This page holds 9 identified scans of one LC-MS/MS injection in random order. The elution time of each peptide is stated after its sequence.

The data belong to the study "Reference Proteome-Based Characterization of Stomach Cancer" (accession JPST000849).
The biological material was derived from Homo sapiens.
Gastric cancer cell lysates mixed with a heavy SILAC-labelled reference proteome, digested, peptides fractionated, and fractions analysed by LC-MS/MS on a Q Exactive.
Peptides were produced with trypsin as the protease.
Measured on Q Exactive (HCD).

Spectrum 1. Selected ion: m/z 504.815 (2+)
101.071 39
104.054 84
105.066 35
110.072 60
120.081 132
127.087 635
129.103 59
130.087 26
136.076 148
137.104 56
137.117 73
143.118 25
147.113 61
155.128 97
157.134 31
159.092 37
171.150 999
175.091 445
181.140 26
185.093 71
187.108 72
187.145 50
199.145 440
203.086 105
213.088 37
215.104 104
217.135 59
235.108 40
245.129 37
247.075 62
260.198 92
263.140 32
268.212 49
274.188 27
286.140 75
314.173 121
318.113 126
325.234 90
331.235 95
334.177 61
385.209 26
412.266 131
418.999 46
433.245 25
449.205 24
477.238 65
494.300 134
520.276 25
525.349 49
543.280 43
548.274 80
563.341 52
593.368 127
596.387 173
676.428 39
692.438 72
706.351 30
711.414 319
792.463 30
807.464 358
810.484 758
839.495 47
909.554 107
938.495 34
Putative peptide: VVVDALSGLK(+8) - very high, 99%
Peak annotations:
137.117: y1-H2O
155.128: y1
171.150: a2
187.108: VD-CO internal
199.145: b2
215.104: VD internal
268.212: y2
286.140: VDA internal
314.173: VVD internal
325.234: y3
385.209: VVDA internal
412.266: y4
525.349: y5
596.387: y6
711.414: y7
810.484: y8
909.554: y9
Eluted at 63.4 min

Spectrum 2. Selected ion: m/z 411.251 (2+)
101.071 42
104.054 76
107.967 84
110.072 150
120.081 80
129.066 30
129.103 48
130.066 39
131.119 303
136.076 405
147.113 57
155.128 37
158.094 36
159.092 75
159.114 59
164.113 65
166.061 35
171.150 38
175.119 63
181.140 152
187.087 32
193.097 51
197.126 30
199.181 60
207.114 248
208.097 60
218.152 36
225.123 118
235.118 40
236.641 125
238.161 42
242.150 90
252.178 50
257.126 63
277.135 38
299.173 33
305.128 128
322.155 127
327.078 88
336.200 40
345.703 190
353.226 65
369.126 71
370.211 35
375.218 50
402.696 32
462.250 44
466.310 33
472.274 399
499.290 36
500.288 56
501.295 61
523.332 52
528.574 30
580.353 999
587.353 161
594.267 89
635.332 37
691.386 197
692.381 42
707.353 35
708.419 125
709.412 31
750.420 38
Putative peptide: LQGGLTAR(+6) - very high, 99%
Peak annotations:
101.071: Imm-Q
164.113: y1-NH3
181.140: y1
225.123: b2-NH3
242.150: b2
252.178: y2
299.173: b3
336.200: y3-NH3
345.703: y7-H2O++
353.226: y3
466.310: y4
523.332: y5
580.353: y6
691.386: y7-NH3
708.419: y7
Eluted at 16.1 min

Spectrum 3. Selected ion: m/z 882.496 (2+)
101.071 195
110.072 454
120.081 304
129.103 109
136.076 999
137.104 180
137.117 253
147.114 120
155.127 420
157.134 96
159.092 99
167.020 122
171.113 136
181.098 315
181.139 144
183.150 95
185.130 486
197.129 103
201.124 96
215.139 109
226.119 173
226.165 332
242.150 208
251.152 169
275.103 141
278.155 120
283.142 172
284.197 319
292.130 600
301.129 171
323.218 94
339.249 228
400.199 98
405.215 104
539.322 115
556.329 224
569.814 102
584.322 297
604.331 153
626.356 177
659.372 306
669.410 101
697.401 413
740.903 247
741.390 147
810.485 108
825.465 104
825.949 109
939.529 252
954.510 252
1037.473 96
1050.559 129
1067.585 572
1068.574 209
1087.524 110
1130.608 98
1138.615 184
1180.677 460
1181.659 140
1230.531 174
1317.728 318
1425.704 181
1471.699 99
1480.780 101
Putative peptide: IAVYHLQELASAELAK(+8) - very high, 99%
Peak annotations:
101.071: Imm-Q
110.072: Imm-H
136.076: Imm-Y
137.117: y1-H2O
155.127: y1
157.134: a2
171.113: AV internal
185.130: b2
226.165: y2
242.150: LQ internal
251.152: HL internal
284.197: b3
301.129: YH internal
339.249: y3
400.199: VYH internal
539.322: y5
556.329: a5
569.814: b10++
584.322: b5
604.331: b11-H2O++
626.356: y6
659.372: y12++
669.410: a6
697.401: b6
740.903: y13++
810.485: y8
825.465: b7
825.949: y15++
939.529: y9
954.510: b8
1050.559: b9-NH3
1067.585: b9
1138.615: b10
1180.677: y11
1317.728: y12
1480.780: y13
Eluted at 87.0 min

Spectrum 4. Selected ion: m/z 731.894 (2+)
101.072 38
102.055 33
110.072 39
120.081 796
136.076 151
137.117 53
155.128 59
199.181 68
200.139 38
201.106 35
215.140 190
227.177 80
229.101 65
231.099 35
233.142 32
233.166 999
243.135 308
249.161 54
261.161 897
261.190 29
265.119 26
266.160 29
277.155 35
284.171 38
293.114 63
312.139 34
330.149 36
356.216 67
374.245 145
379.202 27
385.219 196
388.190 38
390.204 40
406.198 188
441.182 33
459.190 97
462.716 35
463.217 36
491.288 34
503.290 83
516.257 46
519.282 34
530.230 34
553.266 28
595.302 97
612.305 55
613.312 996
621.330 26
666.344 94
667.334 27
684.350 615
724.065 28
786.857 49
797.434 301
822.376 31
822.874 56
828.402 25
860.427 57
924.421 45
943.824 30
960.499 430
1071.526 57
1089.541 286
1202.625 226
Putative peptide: FLLEYIAPMTEK(+8) - very high, 99%
Peak annotations:
102.055: Imm-E
120.081: Imm-F
136.076: Imm-Y
137.117: y1-H2O
155.128: y1
199.181: LL-CO internal
201.106: PM-CO internal
215.140: LE-CO internal
227.177: LL internal
229.101: PM internal
231.099: TE internal
233.166: a2
243.135: LE internal
249.161: YI-CO internal
261.161: b2
265.119: EY-CO internal
266.160: y2-H2O
277.155: YI internal
284.171: y2
293.114: EY internal
312.139: PMT-H2O internal
330.149: PMT internal
374.245: b3
385.219: y3
388.190: LEY-H2O internal
406.198: LEY internal
459.190: PMTE internal
503.290: b4
516.257: y4
519.282: LLEY internal
595.302: y5-H2O
613.312: y5
684.350: y6
797.434: y7
960.499: y8
1071.526: y9-H2O
1089.541: y9
1202.625: y10
Eluted at 92.3 min

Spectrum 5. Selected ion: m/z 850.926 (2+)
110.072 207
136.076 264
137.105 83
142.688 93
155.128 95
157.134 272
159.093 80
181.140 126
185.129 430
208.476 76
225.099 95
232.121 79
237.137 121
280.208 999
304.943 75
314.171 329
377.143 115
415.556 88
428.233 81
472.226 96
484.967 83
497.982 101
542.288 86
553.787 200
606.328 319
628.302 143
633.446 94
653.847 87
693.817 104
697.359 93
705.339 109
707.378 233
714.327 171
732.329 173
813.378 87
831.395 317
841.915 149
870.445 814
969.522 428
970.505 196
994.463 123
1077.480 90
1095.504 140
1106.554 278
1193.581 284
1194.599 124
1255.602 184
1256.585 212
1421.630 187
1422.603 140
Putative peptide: GSYSLSHVYTPNDVR(+6) - very high, 99%
Peak annotations:
110.072: Imm-H
136.076: Imm-Y
181.140: y1
225.099: SH internal
237.137: HV internal
280.208: y2
377.143: b4-H2O
553.787: y9++
606.328: y5
653.847: y11++
697.359: y12++
707.378: y6
714.327: b7-H2O
732.329: b7
813.378: b8-H2O
831.395: b8
841.915: prec-H2O++
870.445: y7
969.522: y8
994.463: b9
1077.480: b10-H2O
1095.504: b10
1106.554: y9
1193.581: y10
1421.630: b13
Eluted at 55.1 min

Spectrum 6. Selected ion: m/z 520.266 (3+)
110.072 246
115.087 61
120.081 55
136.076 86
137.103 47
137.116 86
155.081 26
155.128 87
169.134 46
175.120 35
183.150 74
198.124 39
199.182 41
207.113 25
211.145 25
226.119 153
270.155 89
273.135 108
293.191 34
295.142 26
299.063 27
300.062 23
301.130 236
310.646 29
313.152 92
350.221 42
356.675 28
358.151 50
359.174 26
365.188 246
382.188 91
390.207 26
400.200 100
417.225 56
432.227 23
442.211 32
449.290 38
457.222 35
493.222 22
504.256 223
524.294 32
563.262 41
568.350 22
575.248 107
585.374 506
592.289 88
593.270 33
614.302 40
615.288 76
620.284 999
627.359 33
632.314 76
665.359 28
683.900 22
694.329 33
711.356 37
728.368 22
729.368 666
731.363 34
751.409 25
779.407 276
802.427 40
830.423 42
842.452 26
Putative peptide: HYVYGPLPQSFDK(+8) - very high, 99%
Peak annotations:
110.072: Imm-H
120.081: Imm-F
136.076: Imm-Y
137.116: y1-H2O
155.081: GP internal
155.128: y1
183.150: PL-CO internal
198.124: PQ-CO internal
211.145: PL internal
226.119: PQ internal
270.155: y2
273.135: a2
295.142: PQS-H2O internal
301.130: b2
310.646: b5++
313.152: PQS internal
356.675: y6-NH3++
359.174: b6++
365.188: y6++
382.188: b3-H2O
400.200: b3
417.225: y3
504.256: y4
563.262: b4
575.248: PQSFD internal
592.289: a5
614.302: y5-H2O
615.288: y5-NH3
620.284: b5
632.314: y5
729.368: y6
802.427: a7
830.423: b7
842.452: y7
Eluted at 62.9 min

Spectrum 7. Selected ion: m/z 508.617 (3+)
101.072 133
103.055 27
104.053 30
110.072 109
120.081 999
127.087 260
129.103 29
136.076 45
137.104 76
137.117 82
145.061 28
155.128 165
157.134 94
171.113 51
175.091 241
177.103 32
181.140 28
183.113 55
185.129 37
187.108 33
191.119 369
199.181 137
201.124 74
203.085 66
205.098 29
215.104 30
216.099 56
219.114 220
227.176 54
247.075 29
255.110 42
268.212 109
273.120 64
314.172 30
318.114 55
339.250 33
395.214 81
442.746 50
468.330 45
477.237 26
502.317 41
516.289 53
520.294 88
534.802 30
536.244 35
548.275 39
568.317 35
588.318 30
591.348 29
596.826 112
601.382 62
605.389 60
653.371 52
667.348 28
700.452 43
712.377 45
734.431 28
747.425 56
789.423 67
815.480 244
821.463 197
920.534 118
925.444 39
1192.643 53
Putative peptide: FAIGSQVSEHSIIK(+8) - very high, 99%
Peak annotations:
101.072: Imm-Q
110.072: Imm-H
120.081: Imm-F
137.117: y1-H2O
145.061: GS internal
155.128: y1
157.134: AI-CO internal
171.113: IG internal
183.113: SI-H2O internal
185.129: AI internal
187.108: VS internal
191.119: a2
199.181: II-CO internal
201.124: SI internal
216.099: SQ internal
219.114: b2
227.176: II internal
255.110: GSQ-H2O internal
268.212: y2
273.120: GSQ internal
468.330: y4
516.289: y9-NH3++
568.317: y10++
588.318: y11-NH3++
596.826: y11++
605.389: y5
653.371: y12++
734.431: y6
821.463: y7
920.534: y8
1192.643: y11
Eluted at 63.4 min

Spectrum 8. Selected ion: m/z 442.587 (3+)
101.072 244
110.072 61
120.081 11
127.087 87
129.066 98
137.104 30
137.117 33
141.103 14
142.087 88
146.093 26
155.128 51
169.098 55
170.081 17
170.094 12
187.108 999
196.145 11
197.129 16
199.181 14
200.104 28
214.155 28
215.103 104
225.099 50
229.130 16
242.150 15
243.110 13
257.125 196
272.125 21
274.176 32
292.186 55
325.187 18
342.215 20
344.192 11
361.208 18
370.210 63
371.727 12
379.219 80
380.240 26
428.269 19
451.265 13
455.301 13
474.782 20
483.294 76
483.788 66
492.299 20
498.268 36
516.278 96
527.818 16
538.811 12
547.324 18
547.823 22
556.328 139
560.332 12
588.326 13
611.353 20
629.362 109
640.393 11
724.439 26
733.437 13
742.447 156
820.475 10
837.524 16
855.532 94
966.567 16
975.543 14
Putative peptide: DVGAQILLHSHK(+8) - very high, 99%
Peak annotations:
101.072: Imm-Q
110.072: Imm-H
129.066: GA internal
137.117: y1-H2O
155.128: y1
187.108: a2
200.104: AQ internal
214.155: QI-CO internal
215.103: b2
225.099: HS internal
242.150: QI internal
257.125: GAQ internal
272.125: b3
274.176: y2-H2O
292.186: y2
361.208: y3-H2O
370.210: GAQI internal
371.727: y6++
379.219: y3
428.269: y7++
451.265: LLHS internal
483.294: y8-H2O++
483.788: y8-NH3++
492.299: y8++
498.268: y4-H2O
516.278: y4
527.818: y9++
547.324: y10-H2O++
547.823: y10-H2O++ M+1
556.328: y10++
611.353: y5-H2O
629.362: y5
724.439: y6-H2O
742.447: y6
837.524: y7-H2O
855.532: y7
966.567: y8-NH3
Eluted at 44.6 min

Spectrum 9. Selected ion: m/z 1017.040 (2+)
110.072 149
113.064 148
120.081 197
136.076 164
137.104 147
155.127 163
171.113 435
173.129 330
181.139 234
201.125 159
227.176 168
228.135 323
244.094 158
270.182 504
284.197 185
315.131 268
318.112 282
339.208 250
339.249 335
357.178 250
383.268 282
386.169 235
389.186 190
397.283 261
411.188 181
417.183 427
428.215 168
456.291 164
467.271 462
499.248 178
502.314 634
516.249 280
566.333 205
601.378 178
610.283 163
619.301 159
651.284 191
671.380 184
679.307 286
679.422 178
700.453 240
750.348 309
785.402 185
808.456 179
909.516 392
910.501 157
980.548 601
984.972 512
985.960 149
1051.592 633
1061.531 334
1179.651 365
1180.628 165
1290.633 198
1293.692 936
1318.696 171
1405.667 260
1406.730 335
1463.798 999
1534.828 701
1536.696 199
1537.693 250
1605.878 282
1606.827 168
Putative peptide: LNEAAAGLNQAATELVQASR(+6) - very high, 99%
Peak annotations:
171.113: GL internal
181.139: y1
228.135: b2
244.094: NE internal
315.131: NEA internal
339.208: y3
357.178: b3
386.169: NEAA internal
411.188: b4-NH3
428.215: b4
467.271: y4
499.248: b5
566.333: y5
610.283: b7-NH3
679.422: y6
808.456: y7
909.516: y8
980.548: y9
1051.592: y10
1179.651: y11
1293.692: y12
1463.798: y14
1534.828: y15
1605.878: y16
Eluted at 89.5 min